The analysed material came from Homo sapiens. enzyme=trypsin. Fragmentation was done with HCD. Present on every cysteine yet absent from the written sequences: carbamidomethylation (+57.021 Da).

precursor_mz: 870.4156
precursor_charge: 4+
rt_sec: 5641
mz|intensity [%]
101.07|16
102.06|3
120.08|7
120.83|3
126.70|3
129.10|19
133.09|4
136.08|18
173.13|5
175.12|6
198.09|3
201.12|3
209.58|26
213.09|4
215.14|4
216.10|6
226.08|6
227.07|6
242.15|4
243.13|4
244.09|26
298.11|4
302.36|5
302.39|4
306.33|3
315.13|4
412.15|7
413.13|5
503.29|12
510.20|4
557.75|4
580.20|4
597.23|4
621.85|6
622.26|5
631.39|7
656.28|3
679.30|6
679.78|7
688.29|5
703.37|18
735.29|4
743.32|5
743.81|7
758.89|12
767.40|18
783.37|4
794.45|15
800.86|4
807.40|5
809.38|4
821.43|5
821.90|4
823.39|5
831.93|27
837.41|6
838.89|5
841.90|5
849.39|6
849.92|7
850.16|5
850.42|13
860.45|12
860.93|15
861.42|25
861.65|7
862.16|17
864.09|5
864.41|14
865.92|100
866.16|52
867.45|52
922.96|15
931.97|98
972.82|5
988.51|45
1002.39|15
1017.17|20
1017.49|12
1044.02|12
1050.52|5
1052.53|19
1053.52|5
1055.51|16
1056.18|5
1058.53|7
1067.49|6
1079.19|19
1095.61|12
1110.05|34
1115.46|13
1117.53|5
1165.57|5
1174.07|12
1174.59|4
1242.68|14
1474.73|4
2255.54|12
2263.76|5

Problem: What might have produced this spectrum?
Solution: QDADGQM[Oxidation]KELQDQLEAEQYFSTLYKTQVR
Probability correct: 99%

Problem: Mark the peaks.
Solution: 101.07 is a1 | 102.06 is immonium E | 120.08 is immonium F | 136.08 is immonium Y | 175.12 is y1 | 215.14 is internal TL | 216.10 is a2 | 226.08 is b2-18 | 227.07 is b2-17 | 242.15 is internal LQ | 243.13 is internal EL | 244.09 is b2 | 298.11 is b3-17 | 315.13 is b3 | 412.15 is b4-18 | 413.13 is b4-17 | 503.29 is y4 | 510.20 is b9^2+ | 557.75 is b10-18^2+ | 597.23 is b6-18 | 621.85 is y10^2+ | 622.26 is b11-17^2+ | 631.39 is y5 | 679.30 is b12-18^2+ | 679.78 is b12-17^2+ | 688.29 is b12^2+ | 703.37 is y11^2+ | 743.32 is b13-18^2+ | 743.81 is b13-17^2+ | 758.89 is y12-17^2+ | 767.40 is y12^2+ | 794.45 is y6 | 831.93 is y13^2+ | 865.92 is prec-18^4+ | 866.16 is prec-17^4+ | 867.45 is y14^2+ | 922.96 is y15-18^2+ | 931.97 is y15^2+ | 988.51 is y16^2+ | 1002.39 is b9-17 | 1017.17 is y25^3+ | 1044.02 is y17-17^2+ | 1052.53 is y17^2+ | 1055.51 is y26^3+ | 1079.19 is y27^3+ | 1095.61 is y9 | 1110.05 is y18^2+ | 1115.46 is b10-17 | 1117.53 is y28^3+ | 1165.57 is y19-17^2+ | 1174.07 is y19^2+ | 1242.68 is y10

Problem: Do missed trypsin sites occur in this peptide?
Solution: 2 left uncut: after K8 and K25.

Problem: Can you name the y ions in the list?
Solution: y1, y4, y5, y6, y9, y10, y11, y12, y13, y14, y15, y16, y17, y18, y19, y25, y26, y27 and y28.

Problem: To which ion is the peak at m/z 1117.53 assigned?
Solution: That peak, m/z 1117.53, is y28^3+: the last 28 residues (DADGQMKELQDQLEAEQYFSTLYKTQVR), charge 3+.